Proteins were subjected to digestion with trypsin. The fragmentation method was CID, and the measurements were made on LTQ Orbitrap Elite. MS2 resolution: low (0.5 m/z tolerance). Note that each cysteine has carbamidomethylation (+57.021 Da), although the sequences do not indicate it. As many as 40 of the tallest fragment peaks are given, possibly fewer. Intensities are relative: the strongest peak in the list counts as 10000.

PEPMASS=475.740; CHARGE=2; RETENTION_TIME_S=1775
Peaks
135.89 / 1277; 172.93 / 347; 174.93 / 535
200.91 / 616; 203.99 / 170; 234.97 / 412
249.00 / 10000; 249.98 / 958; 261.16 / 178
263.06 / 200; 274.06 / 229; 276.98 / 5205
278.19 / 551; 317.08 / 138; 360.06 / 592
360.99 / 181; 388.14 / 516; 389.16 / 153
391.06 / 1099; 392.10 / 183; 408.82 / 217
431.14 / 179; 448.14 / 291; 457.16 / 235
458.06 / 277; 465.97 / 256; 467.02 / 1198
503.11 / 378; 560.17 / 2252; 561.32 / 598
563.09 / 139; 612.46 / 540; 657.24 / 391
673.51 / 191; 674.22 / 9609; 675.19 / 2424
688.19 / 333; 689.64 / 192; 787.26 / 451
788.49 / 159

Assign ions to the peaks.
y1 (174.93) | y2 (274.06) | y3 (388.14) | y4 (503.11) | y5 (560.17) | y6 (674.22) | y7 (787.26) | b2 (276.98) | b3 (391.06) | b4 (448.14) | b5 (563.09) | y6-NH3 (657.24) | a2 (249.00) | y3 13C (389.16) | b3 13C (392.10) | y5 13C (561.32) | y6 13C (675.19)

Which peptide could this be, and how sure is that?
YLNGDNVR (confidence 99%)

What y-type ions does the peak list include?
y1, y2, y3, y4, y5, y6 and y7.

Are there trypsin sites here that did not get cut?
None were missed.

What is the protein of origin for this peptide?
UDP-N-acetylmuramoylalanine--D-glutamate ligase (murD, Q8X9Y9), residues 359 to 366.